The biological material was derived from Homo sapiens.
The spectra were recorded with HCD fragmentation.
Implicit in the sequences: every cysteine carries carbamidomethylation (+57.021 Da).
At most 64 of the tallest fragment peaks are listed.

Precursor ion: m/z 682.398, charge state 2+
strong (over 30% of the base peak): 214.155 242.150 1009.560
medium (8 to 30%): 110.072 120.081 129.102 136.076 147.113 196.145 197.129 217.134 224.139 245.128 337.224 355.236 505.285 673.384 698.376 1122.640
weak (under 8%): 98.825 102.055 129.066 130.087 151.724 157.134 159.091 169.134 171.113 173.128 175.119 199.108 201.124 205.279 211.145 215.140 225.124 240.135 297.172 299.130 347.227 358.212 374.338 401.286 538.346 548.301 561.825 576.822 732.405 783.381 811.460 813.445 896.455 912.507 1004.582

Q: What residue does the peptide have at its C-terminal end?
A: It is arginine (R).

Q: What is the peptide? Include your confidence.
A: QIIPTLCHLLR
Probability: 99%

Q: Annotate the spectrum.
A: {"imm. H": 110.072, "internal-PT-CO": 171.113, "y(1)": 175.119, "internal-TL-H2O": 197.129, "internal-PT": 199.108, "internal-IP": 211.145, "a(2)": 214.155, "internal-TL": 215.140, "b(2)-H2O": 224.139, "b(2)-NH3": 225.124, "b(2)": 242.150, "b(3)-H2O": 337.224, "b(3)": 355.236, "y(3)": 401.286, "y(8)(2+)": 505.285, "y(4)": 538.346, "y(9)(2+)": 561.825, "y(5)": 698.376, "y(6)": 811.460, "y(7)": 912.507, "y(8)": 1009.560, "y(9)": 1122.640}

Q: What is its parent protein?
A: Gasdermin-E (GSDME, O60443), residues 411 to 421.

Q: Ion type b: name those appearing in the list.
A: b2 and b3.